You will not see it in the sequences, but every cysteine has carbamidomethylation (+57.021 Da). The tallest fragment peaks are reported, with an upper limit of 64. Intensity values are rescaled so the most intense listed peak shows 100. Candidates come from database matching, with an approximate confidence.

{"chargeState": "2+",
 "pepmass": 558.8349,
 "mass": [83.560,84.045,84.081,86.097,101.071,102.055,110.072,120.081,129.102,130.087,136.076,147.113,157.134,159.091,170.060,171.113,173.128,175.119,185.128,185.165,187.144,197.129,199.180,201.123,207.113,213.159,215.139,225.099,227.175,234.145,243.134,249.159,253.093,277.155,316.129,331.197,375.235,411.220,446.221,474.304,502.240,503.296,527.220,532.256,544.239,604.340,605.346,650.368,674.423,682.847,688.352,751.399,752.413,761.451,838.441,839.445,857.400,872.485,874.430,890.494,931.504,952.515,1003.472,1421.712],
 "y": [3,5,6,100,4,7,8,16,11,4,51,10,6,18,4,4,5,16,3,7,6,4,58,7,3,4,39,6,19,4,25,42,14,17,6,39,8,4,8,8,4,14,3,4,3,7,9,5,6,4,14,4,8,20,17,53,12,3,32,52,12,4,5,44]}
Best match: LIESSIVSIR [firm, 99%]
Precursor error: +0.2 ppm
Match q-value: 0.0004
Residues whose order the peaks leave open: S5-I6, S8-I9
Ions assigned:
86.097  imm(L/I)
199.180  a2
890.494  y8
761.451  y7
227.175  b2
175.119  y1
375.235  y3
474.304  y4
102.055  imm(E)
674.423  y6
84.045  imm(E-H2O)
872.485  y8-H2O

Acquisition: The specimen is from Arabidopsis thaliana. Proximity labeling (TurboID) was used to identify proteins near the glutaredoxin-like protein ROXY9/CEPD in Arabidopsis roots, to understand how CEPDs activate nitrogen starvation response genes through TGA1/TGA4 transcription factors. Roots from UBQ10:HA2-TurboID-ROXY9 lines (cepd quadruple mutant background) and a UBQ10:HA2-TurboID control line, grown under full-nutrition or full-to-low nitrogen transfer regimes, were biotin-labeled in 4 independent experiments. enzyme=trypsin. The instrument in this experiment was Q Exactive HF. Where isotope peaks gave a fragment's charge, it was converted to its singly charged m/z.